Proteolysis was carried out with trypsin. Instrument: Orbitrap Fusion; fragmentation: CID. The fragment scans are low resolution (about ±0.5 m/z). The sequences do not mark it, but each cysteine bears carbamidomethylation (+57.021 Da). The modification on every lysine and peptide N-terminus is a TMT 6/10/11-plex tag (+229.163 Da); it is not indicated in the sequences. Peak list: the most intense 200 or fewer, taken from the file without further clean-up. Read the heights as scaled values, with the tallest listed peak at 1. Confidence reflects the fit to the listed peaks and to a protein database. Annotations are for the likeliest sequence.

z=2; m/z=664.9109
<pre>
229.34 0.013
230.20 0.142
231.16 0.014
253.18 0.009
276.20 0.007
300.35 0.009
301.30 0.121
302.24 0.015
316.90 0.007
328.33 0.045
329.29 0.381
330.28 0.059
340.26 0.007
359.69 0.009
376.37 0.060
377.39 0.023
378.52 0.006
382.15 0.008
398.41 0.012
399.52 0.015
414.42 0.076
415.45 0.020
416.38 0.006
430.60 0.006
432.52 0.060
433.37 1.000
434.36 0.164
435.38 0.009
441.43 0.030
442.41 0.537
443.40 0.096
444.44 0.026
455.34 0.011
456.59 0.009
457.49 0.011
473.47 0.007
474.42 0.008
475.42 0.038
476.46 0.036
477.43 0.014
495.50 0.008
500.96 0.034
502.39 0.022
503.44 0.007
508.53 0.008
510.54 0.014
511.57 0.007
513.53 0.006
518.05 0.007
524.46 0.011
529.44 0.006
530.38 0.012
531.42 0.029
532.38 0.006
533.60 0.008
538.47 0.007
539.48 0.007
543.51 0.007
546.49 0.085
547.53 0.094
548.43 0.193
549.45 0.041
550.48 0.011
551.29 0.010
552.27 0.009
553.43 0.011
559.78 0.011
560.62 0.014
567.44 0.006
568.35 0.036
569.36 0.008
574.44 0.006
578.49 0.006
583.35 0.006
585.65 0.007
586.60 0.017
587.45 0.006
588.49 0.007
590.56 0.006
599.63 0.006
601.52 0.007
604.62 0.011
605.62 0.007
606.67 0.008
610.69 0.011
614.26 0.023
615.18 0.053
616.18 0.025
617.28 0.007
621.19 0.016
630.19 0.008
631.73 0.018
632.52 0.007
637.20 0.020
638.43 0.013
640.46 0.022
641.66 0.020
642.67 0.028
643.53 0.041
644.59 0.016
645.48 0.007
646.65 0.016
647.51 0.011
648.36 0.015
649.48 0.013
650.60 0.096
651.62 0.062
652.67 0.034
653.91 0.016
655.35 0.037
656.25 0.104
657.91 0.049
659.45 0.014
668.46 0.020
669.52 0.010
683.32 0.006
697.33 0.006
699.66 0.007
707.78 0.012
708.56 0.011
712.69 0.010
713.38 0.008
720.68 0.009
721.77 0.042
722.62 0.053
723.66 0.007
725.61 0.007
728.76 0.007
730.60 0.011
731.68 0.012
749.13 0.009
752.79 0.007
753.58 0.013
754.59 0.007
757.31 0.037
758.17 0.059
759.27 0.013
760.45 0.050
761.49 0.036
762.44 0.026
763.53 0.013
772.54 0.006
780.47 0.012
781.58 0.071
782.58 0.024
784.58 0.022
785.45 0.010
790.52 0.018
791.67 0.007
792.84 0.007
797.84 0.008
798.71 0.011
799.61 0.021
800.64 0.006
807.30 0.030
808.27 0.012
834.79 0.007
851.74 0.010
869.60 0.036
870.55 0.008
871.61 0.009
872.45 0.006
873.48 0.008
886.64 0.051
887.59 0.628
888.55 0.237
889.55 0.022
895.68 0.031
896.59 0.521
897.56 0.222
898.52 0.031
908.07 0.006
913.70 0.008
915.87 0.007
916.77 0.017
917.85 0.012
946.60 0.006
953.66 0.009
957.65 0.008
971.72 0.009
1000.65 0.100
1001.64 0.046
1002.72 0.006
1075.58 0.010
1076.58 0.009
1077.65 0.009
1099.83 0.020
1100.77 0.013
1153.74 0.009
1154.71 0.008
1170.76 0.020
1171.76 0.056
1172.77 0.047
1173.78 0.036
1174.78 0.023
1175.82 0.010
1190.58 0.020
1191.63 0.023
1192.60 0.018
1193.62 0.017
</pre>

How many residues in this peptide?
8 residues long.

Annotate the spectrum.
301.30 -> a1; 329.29 -> b1; 376.37 -> y1; 414.42 -> a2; 433.37 -> y2; 434.36 -> y2 iso1; 442.41 -> b2; 443.40 -> b2 iso1; 500.96 -> y7^2+; 546.49 -> y3; 643.53 -> y4; 644.59 -> y4 iso1; 656.25 -> prec-H2O^2+; 668.46 -> b4-H2O; 669.52 -> b4-H2O iso1; 869.60 -> y6-H2O; 870.55 -> y6-H2O iso1; 887.59 -> y6; 888.55 -> y6 iso1; 896.59 -> b6; 897.56 -> b6 iso1; 1000.65 -> y7; 1001.64 -> y7 iso1

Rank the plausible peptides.
1. VLDEPIGK (95%)

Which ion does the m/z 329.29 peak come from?
Identity of m/z 329.29: b1 - the first residue (V), charge 1+.

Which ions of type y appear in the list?
y1, y2, y3, y4, y6 and y7.

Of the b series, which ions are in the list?
b1, b2 and b6.